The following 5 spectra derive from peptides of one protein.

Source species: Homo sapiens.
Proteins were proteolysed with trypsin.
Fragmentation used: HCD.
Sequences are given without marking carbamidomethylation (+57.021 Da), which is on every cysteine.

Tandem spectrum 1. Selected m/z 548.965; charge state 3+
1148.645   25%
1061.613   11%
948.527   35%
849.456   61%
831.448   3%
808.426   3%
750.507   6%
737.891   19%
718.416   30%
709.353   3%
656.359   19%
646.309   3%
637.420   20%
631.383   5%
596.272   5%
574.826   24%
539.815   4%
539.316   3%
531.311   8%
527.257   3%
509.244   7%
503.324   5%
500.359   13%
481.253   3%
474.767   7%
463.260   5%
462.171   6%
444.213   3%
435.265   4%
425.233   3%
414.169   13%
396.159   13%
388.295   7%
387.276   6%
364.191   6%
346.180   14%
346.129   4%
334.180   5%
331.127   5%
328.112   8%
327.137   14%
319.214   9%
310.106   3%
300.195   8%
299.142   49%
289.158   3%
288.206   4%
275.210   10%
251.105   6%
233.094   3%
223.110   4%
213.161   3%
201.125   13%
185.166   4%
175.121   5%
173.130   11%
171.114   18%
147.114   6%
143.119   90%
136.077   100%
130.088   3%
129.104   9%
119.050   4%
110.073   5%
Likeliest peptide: GLYYSLVMSQDIKK
ID confidence: confident, 99%
Fragment matches:
1148.645   25% [y(10)]
1061.613   11% [y(9)]
948.527   35% [y(8)]
849.456   61% [y(7)]
831.448   3% [y(7)-H2O]
808.426   3% [?]
750.507   6% [?]
737.891   19% [y(12)²⁺]
718.416   30% [y(6)]
709.353   3% [?]
656.359   19% [y(11)²⁺]
646.309   3% [?]
637.420   20% [?]
631.383   5% [y(5)]
596.272   5% [?]
574.826   24% [y(10)²⁺]
539.815   4% [?]
539.316   3% [?]
531.311   8% [y(9)²⁺]
527.257   3% [internal LYYS]
509.244   7% [?]
503.324   5% [y(4)]
500.359   13% [?]
481.253   3% [?]
474.767   7% [y(8)²⁺]
463.260   5% [internal YSLV]
462.171   6% [internal MSQD]
444.213   3% [internal SQDI]
435.265   4% [?]
425.233   3% [y(7)²⁺]
414.169   13% [internal YYS]
396.159   13% [internal YYS-H2O]
388.295   7% [y(3)]
387.276   6% [?]
364.191   6% [internal YSL]
346.180   14% [internal YSL-H2O]
346.129   4% [?]
334.180   5% [b(3)]
331.127   5% [internal SQD]
328.112   8% [?]
327.137   14% [internal YY]
319.214   9% [?]
310.106   3% [?]
300.195   8% [internal SLV]
299.142   49% [internal YY-CO]
289.158   3% [?]
288.206   4% [?]
275.210   10% [y(2)]
251.105   6% [internal YS]
233.094   3% [internal YS-H2O]
223.110   4% [internal YS-CO]
213.161   3% [internal LV]
201.125   13% [internal SL]
185.166   4% [internal LV-CO]
175.121   5% [?]
173.130   11% [internal SL-CO]
171.114   18% [b(2)]
147.114   6% [y(1)]
143.119   90% [a(2)]
136.077   100% [immonium Y]
130.088   3% [y(1)-NH3]
129.104   9% [y(1)-H2O]
119.050   4% [?]
110.073   5% [?]

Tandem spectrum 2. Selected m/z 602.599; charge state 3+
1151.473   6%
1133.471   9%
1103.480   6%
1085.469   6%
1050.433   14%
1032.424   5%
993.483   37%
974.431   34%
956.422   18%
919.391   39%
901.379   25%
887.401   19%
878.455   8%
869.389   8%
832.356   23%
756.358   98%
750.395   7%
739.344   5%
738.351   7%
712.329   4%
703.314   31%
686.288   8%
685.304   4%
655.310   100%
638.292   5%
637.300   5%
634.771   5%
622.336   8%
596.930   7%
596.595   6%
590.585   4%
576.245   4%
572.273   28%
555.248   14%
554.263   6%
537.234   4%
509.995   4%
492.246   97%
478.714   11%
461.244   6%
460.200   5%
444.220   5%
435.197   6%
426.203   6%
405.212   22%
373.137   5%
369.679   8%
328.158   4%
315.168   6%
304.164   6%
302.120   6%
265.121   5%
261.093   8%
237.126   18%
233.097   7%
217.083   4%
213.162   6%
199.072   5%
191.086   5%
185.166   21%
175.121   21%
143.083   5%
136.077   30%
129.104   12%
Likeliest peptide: KADEQMESMTYSTER
ID confidence: confident, 99%
Fragment matches:
1151.473   6% [b(10)]
1133.471   9% [b(10)-H2O]
1103.480   6% [y(9)]
1085.469   6% [y(9)-H2O]
1050.433   14% [b(9)]
1032.424   5% [b(9)-H2O]
993.483   37% [?]
974.431   34% [y(8)]
956.422   18% [y(8)-H2O]
919.391   39% [b(8)]
901.379   25% [b(8)-H2O]
887.401   19% [y(7)]
878.455   8% [?]
869.389   8% [y(7)-H2O]
832.356   23% [b(7)]
756.358   98% [y(6)]
750.395   7% [?]
739.344   5% [?]
738.351   7% [y(6)-H2O]
712.329   4% [?]
703.314   31% [b(6)]
686.288   8% [b(6)-NH3]
685.304   4% [b(6)-H2O]
655.310   100% [y(5)]
638.292   5% [?]
637.300   5% [y(5)-H2O]
634.771   5% [?]
622.336   8% [?]
596.930   7% [prec-NH3³⁺]
596.595   6% [prec-H2O³⁺]
590.585   4% [?]
576.245   4% [b(10)²⁺]
572.273   28% [b(5)]
555.248   14% [b(5)-NH3]
554.263   6% [b(5)-H2O]
537.234   4% [?]
509.995   4% [?]
492.246   97% [y(4)]
478.714   11% [y(8)-H2O²⁺]
461.244   6% [?]
460.200   5% [b(8)²⁺]
444.220   5% [?]
435.197   6% [y(7)-H2O²⁺]
426.203   6% [b(4)-H2O]
405.212   22% [y(3)]
373.137   5% [internal DEQ]
369.679   8% [y(6)-H2O²⁺]
328.158   4% [y(5)²⁺]
315.168   6% [b(3)]
304.164   6% [y(2)]
302.120   6% [?]
265.121   5% [internal TY]
261.093   8% [internal ME]
237.126   18% [internal TY-CO]
233.097   7% [internal MT]
217.083   4% [internal ES]
213.162   6% [?]
199.072   5% [internal ES-H2O]
191.086   5% [?]
185.166   21% [?]
175.121   21% [y(1)]
143.083   5% [?]
136.077   30% [immonium Y]
129.104   12% [?]

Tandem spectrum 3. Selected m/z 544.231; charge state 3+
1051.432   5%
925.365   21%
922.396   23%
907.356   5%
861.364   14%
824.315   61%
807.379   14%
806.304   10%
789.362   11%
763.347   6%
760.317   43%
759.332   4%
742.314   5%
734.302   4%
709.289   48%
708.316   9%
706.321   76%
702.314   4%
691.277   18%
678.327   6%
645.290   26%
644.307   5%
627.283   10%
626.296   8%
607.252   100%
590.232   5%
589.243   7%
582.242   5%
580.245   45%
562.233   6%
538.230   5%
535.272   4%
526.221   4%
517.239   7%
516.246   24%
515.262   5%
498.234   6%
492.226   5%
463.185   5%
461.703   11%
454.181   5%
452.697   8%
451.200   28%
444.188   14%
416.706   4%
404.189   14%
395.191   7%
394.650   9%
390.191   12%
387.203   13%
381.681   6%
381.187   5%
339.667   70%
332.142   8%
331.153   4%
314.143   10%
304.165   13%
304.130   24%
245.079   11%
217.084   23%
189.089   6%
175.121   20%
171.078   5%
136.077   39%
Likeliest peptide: YGRDDVTDEEM[+15.9949]ER
ID confidence: confident, 99%
Fragment matches:
1051.432   5% [b(9)]
925.365   21% [y(7)]
922.396   23% [b(8)]
907.356   5% [y(7)-H2O]
861.364   14% [y(7)-CH4SO]
824.315   61% [y(6)]
807.379   14% [b(7)]
806.304   10% [y(6)-H2O]
789.362   11% [b(7)-H2O]
763.347   6% [?]
760.317   43% [y(6)-CH4SO]
759.332   4% [?]
742.314   5% [?]
734.302   4% [?]
709.289   48% [y(5)]
708.316   9% [?]
706.321   76% [b(6)]
702.314   4% [?]
691.277   18% [y(5)-H2O]
678.327   6% [a(6)]
645.290   26% [y(5)-CH4SO]
644.307   5% [?]
627.283   10% [?]
626.296   8% [?]
607.252   100% [b(5)]
590.232   5% [b(5)-NH3]
589.243   7% [b(5)-H2O]
582.242   5% [?]
580.245   45% [y(4)]
562.233   6% [y(4)-H2O]
538.230   5% [prec-H2O³⁺]
535.272   4% [?]
526.221   4% [b(9)²⁺]
517.239   7% [?]
516.246   24% [y(4)-CH4SO]
515.262   5% [?]
498.234   6% [?]
492.226   5% [b(4)]
463.185   5% [y(7)²⁺]
461.703   11% [b(8)²⁺]
454.181   5% [y(7)-H2O²⁺]
452.697   8% [b(8)-H2O²⁺]
451.200   28% [y(3)]
444.188   14% [internal GRDD]
416.706   4% [?]
404.189   14% [b(7)²⁺]
395.191   7% [?]
394.650   9% [?]
390.191   12% [?]
387.203   13% [y(3)-CH4SO]
381.681   6% [?]
381.187   5% [?]
339.667   70% [?]
332.142   8% [?]
331.153   4% [?]
314.143   10% [?]
304.165   13% [y(2)]
304.130   24% [b(5)²⁺]
245.079   11% [internal DE]
217.084   23% [internal TD]
189.089   6% [internal TD-CO]
175.121   20% [y(1)]
171.078   5% [?]
136.077   39% [immonium Y]

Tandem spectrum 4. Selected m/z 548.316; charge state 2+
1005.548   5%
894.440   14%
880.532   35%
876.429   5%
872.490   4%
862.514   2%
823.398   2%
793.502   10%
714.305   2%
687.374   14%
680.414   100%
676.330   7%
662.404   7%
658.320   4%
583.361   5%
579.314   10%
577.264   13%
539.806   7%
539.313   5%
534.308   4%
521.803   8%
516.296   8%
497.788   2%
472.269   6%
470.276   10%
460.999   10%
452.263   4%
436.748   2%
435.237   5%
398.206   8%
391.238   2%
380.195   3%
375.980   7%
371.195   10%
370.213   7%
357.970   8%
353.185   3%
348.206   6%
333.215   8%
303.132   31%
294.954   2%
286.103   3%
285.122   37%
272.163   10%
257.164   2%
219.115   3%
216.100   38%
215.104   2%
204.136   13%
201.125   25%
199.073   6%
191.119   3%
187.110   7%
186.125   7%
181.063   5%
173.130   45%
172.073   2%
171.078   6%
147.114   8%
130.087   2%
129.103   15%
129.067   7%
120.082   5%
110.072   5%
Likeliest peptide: TNSLPLHSVK
ID confidence: confident, 99%
Fragment matches:
1005.548   5% [?]
894.440   14% [?]
880.532   35% [y(8)]
876.429   5% [?]
872.490   4% [?]
862.514   2% [y(8)-H2O]
823.398   2% [?]
793.502   10% [y(7)]
714.305   2% [?]
687.374   14% [?]
680.414   100% [y(6)]
676.330   7% [?]
662.404   7% [y(6)-H2O]
658.320   4% [?]
583.361   5% [y(5)]
579.314   10% [?]
577.264   13% [?]
539.806   7% [prec-NH3²⁺]
539.313   5% [prec-H2O²⁺]
534.308   4% [internal PLHSV]
521.803   8% [?]
516.296   8% [?]
497.788   2% [y(9)²⁺]
472.269   6% [?]
470.276   10% [y(4)]
460.999   10% [?]
452.263   4% [y(4)-H2O]
436.748   2% [?]
435.237   5% [internal PLHS]
398.206   8% [b(4)-H2O]
391.238   2% [?]
380.195   3% [?]
375.980   7% [?]
371.195   10% [?]
370.213   7% [?]
357.970   8% [?]
353.185   3% [?]
348.206   6% [internal PLH]
333.215   8% [y(3)]
303.132   31% [b(3)]
294.954   2% [?]
286.103   3% [b(3)-NH3]
285.122   37% [b(3)-H2O]
272.163   10% [?]
257.164   2% [?]
219.115   3% [?]
216.100   38% [b(2)]
215.104   2% [?]
204.136   13% [?]
201.125   25% [internal SL]
199.073   6% [b(2)-NH3]
191.119   3% [?]
187.110   7% [internal SV]
186.125   7% [?]
181.063   5% [?]
173.130   45% [internal SL-CO]
172.073   2% [?]
171.078   6% [?]
147.114   8% [y(1)]
130.087   2% [y(1)-NH3]
129.103   15% [y(1)-H2O]
129.067   7% [?]
120.082   5% [?]
110.072   5% [immonium H]

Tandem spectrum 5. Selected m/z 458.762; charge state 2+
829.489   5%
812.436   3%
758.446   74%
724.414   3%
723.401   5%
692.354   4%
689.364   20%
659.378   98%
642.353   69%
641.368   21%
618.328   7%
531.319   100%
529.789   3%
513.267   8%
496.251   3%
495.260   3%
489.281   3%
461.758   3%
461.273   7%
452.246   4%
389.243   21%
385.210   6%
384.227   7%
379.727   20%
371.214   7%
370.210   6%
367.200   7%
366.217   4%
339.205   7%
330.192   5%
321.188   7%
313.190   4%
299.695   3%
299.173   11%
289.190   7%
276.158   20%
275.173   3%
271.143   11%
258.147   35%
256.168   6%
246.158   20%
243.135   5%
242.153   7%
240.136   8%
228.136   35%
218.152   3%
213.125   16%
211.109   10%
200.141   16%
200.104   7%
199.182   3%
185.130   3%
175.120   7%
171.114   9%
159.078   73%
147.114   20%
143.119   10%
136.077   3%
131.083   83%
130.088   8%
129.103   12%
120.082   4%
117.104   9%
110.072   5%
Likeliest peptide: SAVQAALEK
ID confidence: confident, 99%
Fragment matches:
829.489   5% [y(8)]
812.436   3% [?]
758.446   74% [y(7)]
724.414   3% [?]
723.401   5% [?]
692.354   4% [?]
689.364   20% [?]
659.378   98% [y(6)]
642.353   69% [y(6)-NH3]
641.368   21% [b(7)]
618.328   7% [?]
531.319   100% [y(5)]
529.789   3% [?]
513.267   8% [?]
496.251   3% [?]
495.260   3% [?]
489.281   3% [?]
461.758   3% [?]
461.273   7% [?]
452.246   4% [?]
389.243   21% [y(3)]
385.210   6% [internal AALE]
384.227   7% [internal QAAL]
379.727   20% [y(7)²⁺]
371.214   7% [y(7)-NH3²⁺]
370.210   6% [internal AVQA]
367.200   7% [?]
366.217   4% [?]
339.205   7% [?]
330.192   5% [y(6)²⁺]
321.188   7% [y(6)-H2O²⁺]
313.190   4% [?]
299.695   3% [?]
299.173   11% [internal AVQ]
289.190   7% [?]
276.158   20% [y(2)]
275.173   3% [?]
271.143   11% [internal QAA]
258.147   35% [b(3)]
256.168   6% [internal AAL]
246.158   20% [?]
243.135   5% [internal LE]
242.153   7% [?]
240.136   8% [b(3)-H2O]
228.136   35% [internal VQ]
218.152   3% [?]
213.125   16% [?]
211.109   10% [?]
200.141   16% [internal VQ-CO]
200.104   7% [internal QA]
199.182   3% [?]
185.130   3% [internal AL]
175.120   7% [?]
171.114   9% [internal AV]
159.078   73% [b(2)]
147.114   20% [y(1)]
143.119   10% [internal AV-CO]
136.077   3% [?]
131.083   83% [a(2)]
130.088   8% [y(1)-NH3]
129.103   12% [y(1)-H2O]
120.082   4% [?]
117.104   9% [?]
110.072   5% [?]

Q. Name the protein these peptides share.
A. ATP-binding cassette sub-family B member 5 (ABCB5, Q2M3G0).

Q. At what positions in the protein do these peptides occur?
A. YGRDDVTDEEMER (484-496), SAVQAALEK (561-569), GLYYSLVMSQDIKK (614-627), KADEQMESMTYSTER (627-641), TNSLPLHSVK (643-652).

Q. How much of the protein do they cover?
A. 5% of the protein: 60 of 1257 residues.